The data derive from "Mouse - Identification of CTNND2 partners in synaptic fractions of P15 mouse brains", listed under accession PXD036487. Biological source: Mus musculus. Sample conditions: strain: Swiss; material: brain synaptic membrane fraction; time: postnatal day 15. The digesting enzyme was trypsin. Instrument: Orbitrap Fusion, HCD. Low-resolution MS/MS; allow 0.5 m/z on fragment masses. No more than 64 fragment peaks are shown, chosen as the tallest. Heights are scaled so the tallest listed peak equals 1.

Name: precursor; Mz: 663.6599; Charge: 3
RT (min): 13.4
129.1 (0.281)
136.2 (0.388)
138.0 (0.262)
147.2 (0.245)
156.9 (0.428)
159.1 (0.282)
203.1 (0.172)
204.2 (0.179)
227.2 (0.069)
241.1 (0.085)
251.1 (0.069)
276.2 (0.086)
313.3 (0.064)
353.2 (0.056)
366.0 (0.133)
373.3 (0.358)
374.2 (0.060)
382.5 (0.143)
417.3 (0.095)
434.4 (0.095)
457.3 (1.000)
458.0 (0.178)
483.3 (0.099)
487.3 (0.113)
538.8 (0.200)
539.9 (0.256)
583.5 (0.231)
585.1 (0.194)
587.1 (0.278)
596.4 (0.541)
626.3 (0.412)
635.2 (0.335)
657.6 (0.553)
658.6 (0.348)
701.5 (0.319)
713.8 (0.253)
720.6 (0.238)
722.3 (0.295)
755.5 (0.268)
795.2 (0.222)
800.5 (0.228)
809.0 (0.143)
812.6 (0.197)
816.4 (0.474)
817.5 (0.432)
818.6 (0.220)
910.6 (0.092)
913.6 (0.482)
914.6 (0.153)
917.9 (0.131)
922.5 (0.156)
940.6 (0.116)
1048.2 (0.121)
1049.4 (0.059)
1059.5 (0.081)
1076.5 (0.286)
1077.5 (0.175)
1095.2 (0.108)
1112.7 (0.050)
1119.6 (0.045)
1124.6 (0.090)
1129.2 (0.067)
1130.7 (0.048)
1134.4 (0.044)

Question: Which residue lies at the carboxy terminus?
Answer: K, that is, lysine.

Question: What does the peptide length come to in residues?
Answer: Peptide length = 18 residues.

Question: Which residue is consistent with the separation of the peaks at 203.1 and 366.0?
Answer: gap=162.9; residue=tyrosine (Y); residue mass=163.1

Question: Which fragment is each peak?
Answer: {"y1-H2O": 129.1, "imm. Y": 136.2, "y1": 147.2, "b2": 203.1, "y2": 276.2, "b3": 366.0, "y3": 373.3, "y3 isotope": 374.2, "y9(2+)": 457.3, "b9(2+)": 538.8, "b15(3+)": 539.9, "y16(3+)": 596.4, "precursor-H2O(3+)": 657.6, "y14(2+)": 755.5, "b15(2+)": 809.0, "y15(2+)": 812.6, "y8": 816.4, "y9": 913.6, "y9 isotope": 914.6, "b9-NH3": 1059.5, "b9": 1076.5, "b9 isotope": 1077.5}

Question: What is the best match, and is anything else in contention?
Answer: SDYNKRPSQPPASSTPEK
Confidence: near certain
Runners-up: none